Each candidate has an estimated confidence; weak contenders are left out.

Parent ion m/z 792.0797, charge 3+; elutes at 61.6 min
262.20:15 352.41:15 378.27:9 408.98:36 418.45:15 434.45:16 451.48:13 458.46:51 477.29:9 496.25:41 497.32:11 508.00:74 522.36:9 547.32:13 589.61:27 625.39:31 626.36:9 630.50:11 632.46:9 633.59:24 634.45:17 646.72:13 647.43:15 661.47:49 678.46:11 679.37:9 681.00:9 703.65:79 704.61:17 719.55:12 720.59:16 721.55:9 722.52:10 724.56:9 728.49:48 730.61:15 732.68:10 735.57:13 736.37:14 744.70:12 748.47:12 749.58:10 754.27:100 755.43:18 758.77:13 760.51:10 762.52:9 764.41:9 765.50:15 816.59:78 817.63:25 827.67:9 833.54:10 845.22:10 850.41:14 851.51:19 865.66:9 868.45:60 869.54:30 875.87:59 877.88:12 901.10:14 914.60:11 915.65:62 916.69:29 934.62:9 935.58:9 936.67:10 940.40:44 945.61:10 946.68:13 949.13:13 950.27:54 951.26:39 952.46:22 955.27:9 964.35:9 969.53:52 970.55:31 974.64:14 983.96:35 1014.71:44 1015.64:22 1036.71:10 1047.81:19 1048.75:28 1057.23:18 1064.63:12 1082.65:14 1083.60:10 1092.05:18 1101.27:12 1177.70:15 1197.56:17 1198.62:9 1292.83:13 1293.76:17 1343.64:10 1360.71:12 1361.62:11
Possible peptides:
- (+304.21)-GAQAAIVVYDITNEESFSR [99%]
Chemical formula: C97[13C]7H164N27[15N]O35; Monoisotopic mass: 2373.2119 Da; Error: +2.3 ppm; Backbone bonds with an ion: 12 of 18; Protein match: Ras-related protein Rab-5A (Rab5a, M0RC99); Neutral mass: 2373.217 Da
Fragment annotation: y2 +SR = 262.20, y4 +SF = 496.25, y5 +E = 625.39, y7 +NE = 868.45, y8 +T = 969.53, y9 +I = 1082.65, y10 +D = 1197.56, y11 +Y = 1360.71, y11²⁺ = 681.00, y12²⁺ +V = 730.61, b4 = 632.46, b6 +AI = 816.59, b6²⁺ = 408.98, b7 +V = 915.65, b8 +V = 1014.71, b8²⁺ = 508.00, b9 +Y = 1177.70, b9²⁺ = 589.61, b10 +D = 1292.83, b11²⁺ +I = 703.65, b14²⁺ +TNE = 875.87, b15²⁺ +E = 940.40, b16²⁺ +S = 983.96, b17²⁺ +F = 1057.23, y6-H2O = 736.37, y7-H2O = 850.41, b12²⁺ or y6 = 754.27, y4+i = 497.32, y5+i = 626.36, b6+i = 817.63, y7+i = 869.54, b7+i = 916.69, y8+i = 970.55, b8+i = 1015.64, y9+i = 1083.60, y10+i = 1198.62, y11+i = 1361.62

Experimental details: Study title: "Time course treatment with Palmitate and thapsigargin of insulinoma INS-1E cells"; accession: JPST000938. The sample was prepared from Rattus rattus. The sample: material: INS-1E insulinoma cells; strain: INS-1E. The peptides come from proteins digested with trypsin. Spectra were recorded on LTQ Orbitrap Velos using CID fragmentation. Expect fragment mass errors of up to 0.5 m/z.